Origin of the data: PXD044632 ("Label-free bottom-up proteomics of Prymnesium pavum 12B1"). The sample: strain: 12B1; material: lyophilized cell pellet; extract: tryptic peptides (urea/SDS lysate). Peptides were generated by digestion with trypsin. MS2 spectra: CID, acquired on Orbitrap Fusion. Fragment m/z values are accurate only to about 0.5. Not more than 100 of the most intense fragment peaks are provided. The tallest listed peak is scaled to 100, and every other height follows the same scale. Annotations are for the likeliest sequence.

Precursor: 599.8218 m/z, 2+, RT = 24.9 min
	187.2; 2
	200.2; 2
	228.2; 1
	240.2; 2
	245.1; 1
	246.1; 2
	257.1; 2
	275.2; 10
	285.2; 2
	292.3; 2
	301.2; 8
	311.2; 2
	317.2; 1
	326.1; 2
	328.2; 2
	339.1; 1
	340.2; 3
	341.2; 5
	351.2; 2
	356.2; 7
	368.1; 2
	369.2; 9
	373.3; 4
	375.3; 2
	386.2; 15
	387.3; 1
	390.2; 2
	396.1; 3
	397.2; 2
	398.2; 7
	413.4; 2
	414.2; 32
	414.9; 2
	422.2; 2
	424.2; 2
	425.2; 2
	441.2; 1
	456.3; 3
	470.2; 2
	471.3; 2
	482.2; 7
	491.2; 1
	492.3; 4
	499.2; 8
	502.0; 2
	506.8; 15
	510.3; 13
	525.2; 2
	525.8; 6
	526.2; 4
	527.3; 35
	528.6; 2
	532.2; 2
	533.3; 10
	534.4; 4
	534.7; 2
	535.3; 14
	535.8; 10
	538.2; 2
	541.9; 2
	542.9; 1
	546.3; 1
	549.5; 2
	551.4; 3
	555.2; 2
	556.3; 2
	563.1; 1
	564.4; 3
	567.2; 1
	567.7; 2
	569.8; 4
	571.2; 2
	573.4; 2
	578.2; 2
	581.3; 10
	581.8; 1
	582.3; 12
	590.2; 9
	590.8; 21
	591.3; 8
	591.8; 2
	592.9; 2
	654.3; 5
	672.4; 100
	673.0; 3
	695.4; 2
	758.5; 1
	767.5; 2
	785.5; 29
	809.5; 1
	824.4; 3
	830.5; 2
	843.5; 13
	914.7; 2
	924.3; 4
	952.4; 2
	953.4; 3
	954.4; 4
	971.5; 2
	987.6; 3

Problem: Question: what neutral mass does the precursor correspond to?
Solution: With 1.00728 as the proton mass, (m/z − 1.00728) × 2 = 1197.629 Da.

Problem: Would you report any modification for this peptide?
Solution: None to report.

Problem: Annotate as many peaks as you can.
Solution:
* 275.2 = y2 +KK
* 390.2 = y3 +D
* 672.4 = y6 +PGQ
* 785.5 = y7 +I
* 506.8 = y9++ +NI
* 564.4 = y10++ +D
* 301.2 = b3 +ADN
* 414.2 = b4 +I
* 527.3 = b5 +I
* 924.3 = b9
* 373.3 = y3-NH3
* 654.3 = y6-H2O
* 396.1 = b4-H2O
* 510.3 = b5-NH3
* 386.2 = a4
* 590.8 = precursor-H2O++

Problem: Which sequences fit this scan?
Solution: ADNIIPGQDKK (99%)

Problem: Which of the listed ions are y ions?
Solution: y2, y3, y6, y7, y9 and y10.

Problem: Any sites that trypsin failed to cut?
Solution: missed=1; after K10.